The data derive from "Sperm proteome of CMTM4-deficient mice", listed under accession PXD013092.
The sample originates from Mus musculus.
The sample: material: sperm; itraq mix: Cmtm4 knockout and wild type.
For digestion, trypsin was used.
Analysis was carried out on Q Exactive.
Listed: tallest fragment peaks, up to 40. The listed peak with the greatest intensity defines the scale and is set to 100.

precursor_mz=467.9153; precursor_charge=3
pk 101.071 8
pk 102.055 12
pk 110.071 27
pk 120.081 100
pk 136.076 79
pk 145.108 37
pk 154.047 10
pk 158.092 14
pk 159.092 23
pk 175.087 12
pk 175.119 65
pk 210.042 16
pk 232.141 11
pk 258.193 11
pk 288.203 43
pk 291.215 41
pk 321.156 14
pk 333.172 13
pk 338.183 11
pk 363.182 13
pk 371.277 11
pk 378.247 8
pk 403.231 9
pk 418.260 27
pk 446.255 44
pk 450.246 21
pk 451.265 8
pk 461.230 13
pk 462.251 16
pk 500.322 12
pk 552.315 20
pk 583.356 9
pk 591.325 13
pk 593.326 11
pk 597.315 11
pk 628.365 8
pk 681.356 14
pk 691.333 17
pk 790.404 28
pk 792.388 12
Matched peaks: 175.119 y1 +R | 338.183 y2 +Y | 451.265 y3 +L | 552.315 y4 +T | 681.356 y5 +E | 333.172 b2 +(itraq4)-MG | 446.255 b3 +I | 593.326 b4 +F | 158.092 y1-NH3 | 321.156 y2-NH3 | 792.388 y6-NH3 | 418.260 a3 | 101.071 imm Q | 102.055 imm E | 120.081 imm F | 136.076 imm Y | 145.108 cleaved tag
Proposed sequence: (itraq4)-MGIFQETLYR (0.99)
PTMs: an iTRAQ 4-plex tag on the N-terminus
Precursor error: -0.2 ppm
Cleavages seen: 8 of 9
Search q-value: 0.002
Source protein: Nucleotide sugar transporter SLC35B4 (Slc35b4, Q8CIA5)
Residues: 177-186
Protein's organism: Mus musculus
Observed mass: 1400.724 Da